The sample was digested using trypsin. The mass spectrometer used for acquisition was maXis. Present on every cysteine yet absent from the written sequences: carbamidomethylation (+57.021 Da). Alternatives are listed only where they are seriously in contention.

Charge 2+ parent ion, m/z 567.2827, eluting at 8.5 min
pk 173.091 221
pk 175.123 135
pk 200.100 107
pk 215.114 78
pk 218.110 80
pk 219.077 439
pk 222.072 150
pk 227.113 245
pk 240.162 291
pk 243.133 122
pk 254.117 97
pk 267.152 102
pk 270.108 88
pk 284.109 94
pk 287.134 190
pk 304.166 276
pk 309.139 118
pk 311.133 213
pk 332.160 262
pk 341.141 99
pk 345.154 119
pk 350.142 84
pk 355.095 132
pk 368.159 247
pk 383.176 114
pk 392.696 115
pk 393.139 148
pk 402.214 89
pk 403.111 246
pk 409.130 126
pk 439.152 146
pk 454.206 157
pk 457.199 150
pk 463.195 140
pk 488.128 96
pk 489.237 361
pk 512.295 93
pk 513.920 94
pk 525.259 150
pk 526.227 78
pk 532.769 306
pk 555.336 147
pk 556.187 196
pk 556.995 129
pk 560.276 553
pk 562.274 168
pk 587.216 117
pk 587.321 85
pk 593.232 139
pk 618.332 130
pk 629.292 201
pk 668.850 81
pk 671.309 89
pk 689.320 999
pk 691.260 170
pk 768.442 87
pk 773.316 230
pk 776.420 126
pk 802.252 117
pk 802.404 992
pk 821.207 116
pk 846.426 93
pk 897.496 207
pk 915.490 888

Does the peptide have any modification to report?
Yes, oxidation on M2.

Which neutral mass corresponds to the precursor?
M = (m/z − 1.00728) × 2 = 1132.551 Da.

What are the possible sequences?
AM(ox)ILEAQGER [0.99]

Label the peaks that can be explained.
219.08,b2
243.13,int(LE)
287.13,y2-NH3
304.17,y2
332.16,b3
392.70,y7-H2O++
489.24,y4
560.28,y5
671.31,y6-H2O
689.32,y6
802.40,y7
897.50,y8-H2O
915.49,y8

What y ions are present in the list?
y2, y4, y5, y6, y7 and y8.